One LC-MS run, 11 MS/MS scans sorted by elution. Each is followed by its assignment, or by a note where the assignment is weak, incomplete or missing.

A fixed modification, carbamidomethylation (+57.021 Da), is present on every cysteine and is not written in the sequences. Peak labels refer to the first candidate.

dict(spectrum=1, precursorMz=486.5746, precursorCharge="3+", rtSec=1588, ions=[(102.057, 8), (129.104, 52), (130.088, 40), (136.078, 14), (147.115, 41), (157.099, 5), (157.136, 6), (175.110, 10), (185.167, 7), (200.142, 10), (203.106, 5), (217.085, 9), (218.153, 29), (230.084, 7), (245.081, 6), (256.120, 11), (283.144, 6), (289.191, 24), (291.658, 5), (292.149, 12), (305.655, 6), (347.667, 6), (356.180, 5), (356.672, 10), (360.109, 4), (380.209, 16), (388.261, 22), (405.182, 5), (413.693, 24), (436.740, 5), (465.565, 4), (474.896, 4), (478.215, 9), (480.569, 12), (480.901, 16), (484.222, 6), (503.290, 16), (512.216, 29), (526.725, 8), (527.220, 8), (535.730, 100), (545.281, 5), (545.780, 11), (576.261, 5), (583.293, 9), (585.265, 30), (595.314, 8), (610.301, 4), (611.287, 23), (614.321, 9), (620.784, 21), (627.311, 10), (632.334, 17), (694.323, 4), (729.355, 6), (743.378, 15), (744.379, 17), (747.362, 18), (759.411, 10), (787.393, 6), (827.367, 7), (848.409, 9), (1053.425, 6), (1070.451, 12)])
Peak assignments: {"y1 +K": 147.12, "y2 +A": 218.15, "y3 +A": 289.19, "y4 +V": 388.26, "y5 +D": 503.29, "y6 +E": 632.33, "y7 +D": 747.36, "y8 +T": 848.41, "b4(2+)": 256.12, "b5 +V": 610.30, "b5(2+)": 305.66, "b6(2+) +T": 356.18, "b7(2+) +D": 413.69, "b8(2+) +E": 478.22, "b9 +D": 1070.45, "b9(2+)": 535.73, "b10(2+) +V": 585.27, "b11(2+) +A": 620.78, "y1-18": 129.10, "y1-17": 130.09, "y2-18": 200.14, "y6-18": 614.32, "y7-18": 729.36, "b6-17": 694.32, "b6-17(2+)": 347.67, "b7-17(2+)": 405.18, "b9-17": 1053.43, "b9-18(2+)": 526.73, "b9-17(2+)": 527.22, "b10-18(2+)": 576.26, "parent-18(3+)": 480.57, "parent-17(3+)": 480.90, "int. TD": 217.09, "int. DE": 245.08, "int. DED": 360.11, "immonium E": 102.06}
Possible peptides:
- QD(-h2o)REVTDEDVAAK, 35%
- QDREVT(-h2o)DEDVAAK, 30%
- QDRE(-h2o)VTDEDVAAK, 15%
From protein: Trigger factor (tig, A0AAW9JRS1) | Position in protein: 129-141

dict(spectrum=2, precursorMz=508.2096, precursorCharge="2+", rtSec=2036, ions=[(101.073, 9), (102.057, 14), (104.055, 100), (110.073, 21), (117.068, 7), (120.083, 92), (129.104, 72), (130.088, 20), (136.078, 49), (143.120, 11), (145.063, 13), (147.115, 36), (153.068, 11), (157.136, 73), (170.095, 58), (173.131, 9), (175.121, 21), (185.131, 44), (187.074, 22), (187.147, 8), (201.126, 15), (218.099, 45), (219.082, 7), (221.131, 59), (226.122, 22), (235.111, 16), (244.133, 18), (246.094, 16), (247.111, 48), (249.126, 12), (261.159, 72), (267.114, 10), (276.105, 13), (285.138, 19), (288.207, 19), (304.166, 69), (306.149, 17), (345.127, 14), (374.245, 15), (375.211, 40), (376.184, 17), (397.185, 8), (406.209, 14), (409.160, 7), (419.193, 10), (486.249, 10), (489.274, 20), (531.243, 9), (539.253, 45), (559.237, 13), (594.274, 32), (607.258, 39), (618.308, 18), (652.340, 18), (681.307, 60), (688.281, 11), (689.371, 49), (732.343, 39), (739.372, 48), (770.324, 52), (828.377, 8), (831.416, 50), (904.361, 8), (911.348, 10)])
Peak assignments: {"y1 +R": 175.12, "y2 +E": 304.17, "y3 +N(deam)": 419.19, "y5 +GM": 607.26, "y6 +Y": 770.32, "b2 +NM": 246.09, "b3 +Y": 409.16, "a2": 218.10, "immonium E": 102.06, "immonium M": 104.06, "immonium Y": 136.08}
Possible peptides:
- NMYGMN(deam)ER, 70%

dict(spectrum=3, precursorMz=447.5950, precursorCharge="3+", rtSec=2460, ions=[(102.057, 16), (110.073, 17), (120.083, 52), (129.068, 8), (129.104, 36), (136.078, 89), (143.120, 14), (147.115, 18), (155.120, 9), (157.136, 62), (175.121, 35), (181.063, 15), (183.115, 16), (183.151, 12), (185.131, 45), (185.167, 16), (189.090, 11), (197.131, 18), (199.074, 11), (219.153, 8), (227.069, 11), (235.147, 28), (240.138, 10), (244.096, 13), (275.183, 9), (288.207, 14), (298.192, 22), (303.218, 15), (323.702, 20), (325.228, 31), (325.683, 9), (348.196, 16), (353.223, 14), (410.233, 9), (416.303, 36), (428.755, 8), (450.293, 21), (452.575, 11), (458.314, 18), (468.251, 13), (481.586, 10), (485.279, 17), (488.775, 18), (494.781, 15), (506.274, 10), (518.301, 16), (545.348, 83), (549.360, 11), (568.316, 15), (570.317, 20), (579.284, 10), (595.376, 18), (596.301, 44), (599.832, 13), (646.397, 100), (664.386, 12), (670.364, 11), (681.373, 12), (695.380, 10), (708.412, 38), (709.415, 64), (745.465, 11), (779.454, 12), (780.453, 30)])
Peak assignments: {"y1 +K": 147.12, "y2 +R": 303.22, "y3 +L": 416.30, "y4 +E": 545.35, "y5 +T": 646.40, "y5(2+)": 323.70, "y6 +V": 745.47, "y8(2+) +DQ": 494.78, "b4": 353.22, "b5 +D": 468.25, "b7 +QV": 695.38, "y1-18": 129.10, "y7-17(2+)": 428.76, "b6-17": 579.28, "a2": 143.12, "a4": 325.23, "immonium E": 102.06}
Possible peptides:
- GLT(-h2o)VDQVTELRK, 75%
- GLTVD(-h2o)QVTELRK, 10%
From protein: Large ribosomal subunit protein uL10 (rplJ, A0AAW9JVB0) | Position in protein: 33-44

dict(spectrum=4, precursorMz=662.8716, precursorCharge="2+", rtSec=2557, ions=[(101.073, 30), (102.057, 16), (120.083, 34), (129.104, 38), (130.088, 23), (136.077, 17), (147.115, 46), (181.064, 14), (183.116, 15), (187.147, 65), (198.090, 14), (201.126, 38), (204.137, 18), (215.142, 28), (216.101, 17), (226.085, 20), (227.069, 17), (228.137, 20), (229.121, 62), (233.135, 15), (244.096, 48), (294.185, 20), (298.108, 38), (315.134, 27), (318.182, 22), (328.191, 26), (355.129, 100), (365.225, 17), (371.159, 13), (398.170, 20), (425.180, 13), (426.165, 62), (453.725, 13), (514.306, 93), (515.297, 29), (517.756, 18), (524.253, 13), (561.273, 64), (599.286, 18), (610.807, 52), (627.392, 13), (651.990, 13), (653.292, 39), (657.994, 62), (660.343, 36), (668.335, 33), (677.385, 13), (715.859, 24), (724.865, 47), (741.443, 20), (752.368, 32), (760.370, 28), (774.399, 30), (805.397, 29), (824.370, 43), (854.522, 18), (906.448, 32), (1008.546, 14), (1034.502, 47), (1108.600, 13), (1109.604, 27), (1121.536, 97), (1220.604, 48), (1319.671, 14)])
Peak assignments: {"y1 +K": 147.12, "y2 +G": 204.14, "y3 +N": 318.18, "y5 +PV": 514.31, "y6 +I": 627.39, "y7 +N": 741.44, "y8 +L": 854.52, "b2 +LN(deam)": 229.12, "y1-18": 129.10, "y1-17": 130.09, "a2": 201.13, "immonium Q": 101.07}
Possible peptides:
- LN(deam)NQLNIPVNGK, 90%
- LNN(deam)QLNIPVNGK, 5%
From protein: Ribonucleoside-diphosphate reductase (nrdE, A0AAW9JVT6) | Position in protein: 18-29 | Residues whose order the peaks leave open: L1-N2, N3-Q4, P8-V9

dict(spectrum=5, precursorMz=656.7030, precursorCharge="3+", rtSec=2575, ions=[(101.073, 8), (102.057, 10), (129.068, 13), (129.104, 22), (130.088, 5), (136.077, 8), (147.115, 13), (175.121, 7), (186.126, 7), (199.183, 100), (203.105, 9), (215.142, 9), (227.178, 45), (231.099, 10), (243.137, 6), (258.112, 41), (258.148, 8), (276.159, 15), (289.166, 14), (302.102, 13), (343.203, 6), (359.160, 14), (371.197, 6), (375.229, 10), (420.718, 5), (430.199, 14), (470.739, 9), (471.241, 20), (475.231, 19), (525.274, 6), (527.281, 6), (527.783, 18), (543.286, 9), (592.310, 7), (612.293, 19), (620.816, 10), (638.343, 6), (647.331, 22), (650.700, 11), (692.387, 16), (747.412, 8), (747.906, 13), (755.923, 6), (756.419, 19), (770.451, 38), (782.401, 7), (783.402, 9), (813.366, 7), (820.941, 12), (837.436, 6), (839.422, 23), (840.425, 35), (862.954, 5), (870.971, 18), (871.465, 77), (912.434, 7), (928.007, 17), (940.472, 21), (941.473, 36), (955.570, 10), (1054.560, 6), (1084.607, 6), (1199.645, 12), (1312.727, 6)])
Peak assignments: {"y1 +K": 147.12, "y2 +E": 276.16, "y3 +V": 375.23, "y7": 770.45, "y9 +GK": 955.57, "y10 +E": 1084.61, "y11 +N(deam)": 1199.65, "y12 +L": 1312.73, "y13(2+) +A": 692.39, "y14(2+) +Q": 756.42, "y15(2+) +E": 820.94, "y16(2+) +T": 871.47, "y17(2+) +L": 928.01, "b2 +IL": 227.18, "y1-18": 129.10, "y1-17": 130.09, "y2-18": 258.15, "y14-18(2+)": 747.41, "y14-17(2+)": 747.91, "y16-17(2+)": 862.95, "a2": 199.18, "parent-18(3+)": 650.70, "int. GK": 186.13, "int. TE-28": 203.11, "int. LT": 215.14, "int. TE": 231.10, "int. EQ": 258.11, "int. N(deam)EG": 302.10, "int. TEQ": 359.16, "int. TEQA": 430.20, "immonium Q": 101.07, "immonium E": 102.06}
Possible peptides:
- ILTEQALN(deam)EGKPANIVEK, 99%
From protein: Elongation factor Ts (tsf, A0AAW9JZS4) | Position in protein: 208-225 | Residues whose order the peaks leave open: G10-K11, P12-I15

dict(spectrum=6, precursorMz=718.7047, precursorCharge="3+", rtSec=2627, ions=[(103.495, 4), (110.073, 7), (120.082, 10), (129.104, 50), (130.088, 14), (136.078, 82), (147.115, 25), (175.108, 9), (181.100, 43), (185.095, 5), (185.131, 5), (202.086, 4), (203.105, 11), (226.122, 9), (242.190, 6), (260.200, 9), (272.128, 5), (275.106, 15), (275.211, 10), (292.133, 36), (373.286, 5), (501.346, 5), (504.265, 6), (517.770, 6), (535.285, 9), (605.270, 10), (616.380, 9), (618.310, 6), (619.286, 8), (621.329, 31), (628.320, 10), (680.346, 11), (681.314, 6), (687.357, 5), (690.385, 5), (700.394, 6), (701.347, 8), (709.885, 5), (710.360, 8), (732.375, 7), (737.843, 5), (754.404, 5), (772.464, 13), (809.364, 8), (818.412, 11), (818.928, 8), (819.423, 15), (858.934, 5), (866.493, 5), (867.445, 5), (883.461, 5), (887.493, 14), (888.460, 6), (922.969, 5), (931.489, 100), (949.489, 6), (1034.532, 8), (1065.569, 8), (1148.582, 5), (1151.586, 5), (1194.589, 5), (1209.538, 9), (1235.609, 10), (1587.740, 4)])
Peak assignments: {"y1 +K": 147.12, "y2 +K": 275.21, "y12(2+)": 754.40, "y13(2+) +E": 818.93, "y15(2+) +PQ": 931.49, "y15(3+)": 621.33, "b2 +YQ": 292.13, "y1-18": 129.10, "y1-17": 130.09, "y15-17(2+)": 922.97, "b2-17": 275.11, "immonium Y": 136.08, "y13(2+) iso1": 819.42}
Possible peptides:
- YQPQEVEAGRYEEWLKK picked at isotope +1, 90%
From protein: Valine--tRNA ligase (valS, A0AAW9KDL0) | Position in protein: 11-27 | Residues whose order the peaks leave open: Y1-Q2, P3-Q4, V6-L15

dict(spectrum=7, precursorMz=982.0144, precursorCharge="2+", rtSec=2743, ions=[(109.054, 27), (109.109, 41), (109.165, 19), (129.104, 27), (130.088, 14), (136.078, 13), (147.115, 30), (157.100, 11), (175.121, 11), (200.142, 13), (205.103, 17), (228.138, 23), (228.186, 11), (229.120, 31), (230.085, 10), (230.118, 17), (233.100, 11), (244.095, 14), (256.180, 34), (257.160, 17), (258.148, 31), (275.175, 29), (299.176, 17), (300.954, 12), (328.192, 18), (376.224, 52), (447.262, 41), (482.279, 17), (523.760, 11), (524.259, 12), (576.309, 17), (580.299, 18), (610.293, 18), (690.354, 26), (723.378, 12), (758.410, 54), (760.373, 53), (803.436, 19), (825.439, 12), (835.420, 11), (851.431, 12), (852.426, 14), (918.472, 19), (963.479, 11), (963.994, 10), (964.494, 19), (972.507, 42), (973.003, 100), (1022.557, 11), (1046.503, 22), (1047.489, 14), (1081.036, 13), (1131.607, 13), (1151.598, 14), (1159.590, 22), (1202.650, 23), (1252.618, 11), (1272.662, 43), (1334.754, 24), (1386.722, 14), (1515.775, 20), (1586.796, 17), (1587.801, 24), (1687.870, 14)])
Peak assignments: {"y1 +K": 147.12, "y2 +Q": 275.18, "y3 +T": 376.22, "y4 +A": 447.26, "y5 +E": 576.31, "y6 +N": 690.35, "y7 +L": 803.44, "y11": 1202.65, "b2 +RV": 256.18, "b4 +PE": 482.28, "b6 +YD": 760.37, "b9 +TAN": 1046.50, "b9(2+)": 523.76, "b10 +L": 1159.59, "b10(2+)": 580.30, "b12 +LN": 1386.72, "b13 +E": 1515.78, "b14 +A": 1586.80, "y1-18": 129.10, "y1-17": 130.09, "y2-17": 258.15, "b15-18(2+)": 835.42, "a2": 228.19, "parent-18(2+)": 972.51, "parent-17(2+)": 973.00, "int. NL-28": 200.14, "int. NL": 228.14, "int. TQ": 230.12, "int. NE": 244.10, "int. ANL": 299.18, "immonium Y": 136.08, "b9(2+) iso1": 524.26, "b14 iso1": 1587.80}
Possible peptides:
- RVPEYDTANLLNEATQK picked at isotope +1, 99%
From protein: Type III restriction-modification system DNA endonuclease res (hsdR, A0A1Z5AXF8) | Position in protein: 596-612 | Residues whose order the peaks leave open: R1-V2, P3-E4, Y5-D6, T7-N9

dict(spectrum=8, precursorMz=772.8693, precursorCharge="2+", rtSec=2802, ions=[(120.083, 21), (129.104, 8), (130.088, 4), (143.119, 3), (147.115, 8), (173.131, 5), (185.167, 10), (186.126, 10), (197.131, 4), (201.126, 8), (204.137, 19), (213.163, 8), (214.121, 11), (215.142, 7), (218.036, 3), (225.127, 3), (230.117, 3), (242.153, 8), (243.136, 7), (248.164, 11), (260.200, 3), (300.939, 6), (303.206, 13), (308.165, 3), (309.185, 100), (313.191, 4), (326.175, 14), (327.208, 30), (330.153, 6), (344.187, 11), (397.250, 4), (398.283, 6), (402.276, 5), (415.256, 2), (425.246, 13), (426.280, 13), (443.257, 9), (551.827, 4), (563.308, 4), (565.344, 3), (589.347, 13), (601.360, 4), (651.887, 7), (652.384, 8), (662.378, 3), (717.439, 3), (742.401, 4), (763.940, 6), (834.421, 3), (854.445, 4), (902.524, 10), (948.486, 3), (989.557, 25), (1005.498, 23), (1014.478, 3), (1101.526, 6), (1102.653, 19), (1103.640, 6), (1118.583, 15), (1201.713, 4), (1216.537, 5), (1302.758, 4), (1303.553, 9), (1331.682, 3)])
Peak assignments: {"y1 +K": 147.12, "y2 +G": 204.14, "y3 +V": 303.21, "y4 +V": 402.28, "y5 +Y": 565.34, "y6 +S": 652.38, "y7 +W(ox)": 854.45, "y8 +C": 1014.48, "y9 +S": 1101.53, "y10 +D": 1216.54, "y11 +S": 1303.55, "b3 +GAL": 242.15, "y1-18": 129.10, "y1-17": 130.09, "y2-18": 186.13}
Possible peptides:
- GALSDSCW(ox)SYVVGK, 40%

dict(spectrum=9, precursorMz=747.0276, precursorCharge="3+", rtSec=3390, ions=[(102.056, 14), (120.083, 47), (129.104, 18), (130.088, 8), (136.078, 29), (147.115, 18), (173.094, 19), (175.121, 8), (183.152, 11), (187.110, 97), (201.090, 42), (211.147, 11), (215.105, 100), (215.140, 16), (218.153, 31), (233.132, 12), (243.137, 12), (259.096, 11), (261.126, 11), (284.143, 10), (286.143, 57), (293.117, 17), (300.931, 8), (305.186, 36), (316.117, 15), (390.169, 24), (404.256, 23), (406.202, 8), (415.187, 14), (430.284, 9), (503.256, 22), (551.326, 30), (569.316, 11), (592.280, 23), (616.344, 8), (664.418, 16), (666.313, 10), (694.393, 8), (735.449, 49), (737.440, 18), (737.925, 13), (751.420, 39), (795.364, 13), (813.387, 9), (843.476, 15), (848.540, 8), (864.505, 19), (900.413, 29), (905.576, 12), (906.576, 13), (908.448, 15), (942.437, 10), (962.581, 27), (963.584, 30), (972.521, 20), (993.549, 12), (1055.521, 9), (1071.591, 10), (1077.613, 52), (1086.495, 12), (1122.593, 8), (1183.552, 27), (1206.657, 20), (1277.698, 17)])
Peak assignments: {"y1 +K": 147.12, "y2 +A": 218.15, "y5 +HVD": 569.32, "y7 +ED": 813.39, "y8 +S": 900.41, "y9 +W": 1086.50, "y10 +P": 1183.55, "y10(2+)": 592.28, "b2 +IP": 211.15, "b4 +YE": 503.26, "b5 +I": 616.34, "b7 +YE": 908.45, "b8 +F": 1055.52, "y1-18": 129.10, "y1-17": 130.09, "y7-18": 795.36, "a2": 183.15, "int. VDA": 286.14, "int. PYE": 390.17, "int. YEI": 406.20, "immonium E": 102.06, "immonium F": 120.08, "immonium Y": 136.08}
Possible peptides:
- IPYEIYEFPWSEDHVDAK picked at isotope +1, 99%
From protein: Cys-tRNA(Pro)/Cys-tRNA(Cys) deacylase (ybaK, A0AAW9K1J4) | Position in protein: 20-37 | Residues whose order the peaks leave open: I1-P2, Y3-E4, Y6-E7, E12-D13, H14-D16

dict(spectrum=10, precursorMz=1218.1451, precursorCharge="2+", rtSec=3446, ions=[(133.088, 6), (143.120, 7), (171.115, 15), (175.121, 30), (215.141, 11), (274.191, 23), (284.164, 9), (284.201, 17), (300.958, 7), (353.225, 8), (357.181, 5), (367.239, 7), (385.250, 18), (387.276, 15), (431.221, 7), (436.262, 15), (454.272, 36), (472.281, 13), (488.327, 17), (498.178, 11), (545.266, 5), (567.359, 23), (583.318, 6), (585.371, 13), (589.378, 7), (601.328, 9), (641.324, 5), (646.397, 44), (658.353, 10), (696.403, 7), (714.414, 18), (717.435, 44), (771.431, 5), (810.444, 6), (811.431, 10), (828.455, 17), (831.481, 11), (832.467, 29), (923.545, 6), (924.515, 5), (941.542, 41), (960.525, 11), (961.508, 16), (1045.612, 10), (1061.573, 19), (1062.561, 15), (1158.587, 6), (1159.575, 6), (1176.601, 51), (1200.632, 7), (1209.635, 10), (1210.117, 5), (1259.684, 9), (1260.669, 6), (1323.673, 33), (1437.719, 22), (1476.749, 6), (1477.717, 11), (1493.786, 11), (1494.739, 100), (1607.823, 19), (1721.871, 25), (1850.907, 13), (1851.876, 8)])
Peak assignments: {"y1 +R": 175.12, "y2 +V": 274.19, "y3 +I": 387.28, "y4 +T": 488.33, "y5 +T": 589.38, "y6 +G": 646.40, "y7 +A": 717.44, "y8 +N(deam)": 832.47, "y9 +E": 961.51, "y10 +T": 1062.56, "y11 +N": 1176.60, "y12 +F": 1323.67, "y13 +N": 1437.72, "y14 +G": 1494.74, "y15 +L": 1607.82, "y16 +N": 1721.87, "y17 +E": 1850.91, "b2 +AV": 171.12, "b3 +I": 284.20, "b4 +T": 385.25, "b5 +S": 472.28, "b6 +L": 585.37, "b7 +E": 714.41, "b8 +N": 828.46, "b9 +L": 941.54, "b12 +GNF": 1259.68, "y11-18": 1158.59, "y11-17": 1159.58, "y14-17": 1477.72, "b4-18": 367.24, "b5-18": 454.27, "b6-18": 567.36, "b7-18": 696.40, "b8-18": 810.44, "b8-17": 811.43, "b9-17": 924.52, "a2": 143.12, "parent-17(2+)": 1209.64, "int. IT": 215.14, "int. LEN": 357.18, "int. TSLE": 431.22}
Possible peptides:
- AVITSLENLGNFNTEN(deam)AGTTIVR, 90%
- AVITSLENLGNFN(deam)TENAGTTIVR, 5%
From protein: Carbamate kinase (arcC, A0AAW9JQ06) | Position in protein: 291-313 | Residues whose order the peaks leave open: A1-V2

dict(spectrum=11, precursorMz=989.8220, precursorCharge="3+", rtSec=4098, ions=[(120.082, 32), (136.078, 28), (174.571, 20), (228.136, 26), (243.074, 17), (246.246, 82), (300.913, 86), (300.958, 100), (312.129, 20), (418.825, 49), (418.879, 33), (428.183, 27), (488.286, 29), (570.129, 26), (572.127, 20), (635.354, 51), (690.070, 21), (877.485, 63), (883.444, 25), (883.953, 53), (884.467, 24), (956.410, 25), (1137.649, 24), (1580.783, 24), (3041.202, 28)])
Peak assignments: {"y4": 488.29, "y5 +F": 635.35, "y7 +EI": 877.49, "y9 +FI": 1137.65, "y15(2+)": 883.44, "b2 +IN": 228.14, "int. PTND": 428.18, "immonium F": 120.08, "immonium Y": 136.08, "y15(2+) iso1": 883.95}
Possible peptides:
- INFSEISDYMPTNDNSFIEIFNQVK picked at isotope +2, 85%
From protein: Helix-turn-helix transcriptional regulator (RAK27_03760, A0AAW9JW89) | Position in protein: 56-80 | Residues whose order the peaks leave open: I1-N2, F3-M10, P11-S16, F17-I18, E19-I20, N22-K25

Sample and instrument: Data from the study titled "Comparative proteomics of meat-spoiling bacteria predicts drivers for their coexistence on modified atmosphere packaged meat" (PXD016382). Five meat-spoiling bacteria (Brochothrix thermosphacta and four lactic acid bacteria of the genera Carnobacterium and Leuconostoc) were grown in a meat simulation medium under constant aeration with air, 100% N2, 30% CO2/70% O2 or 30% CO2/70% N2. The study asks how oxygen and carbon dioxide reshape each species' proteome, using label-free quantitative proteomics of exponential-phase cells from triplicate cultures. Recorded for this sample: material: bacterial cells; medium: meat simulation medium; time: exponential growth phase. The digest was prepared with trypsin. Instrument: Q Exactive HF-X (fragmentation by HCD).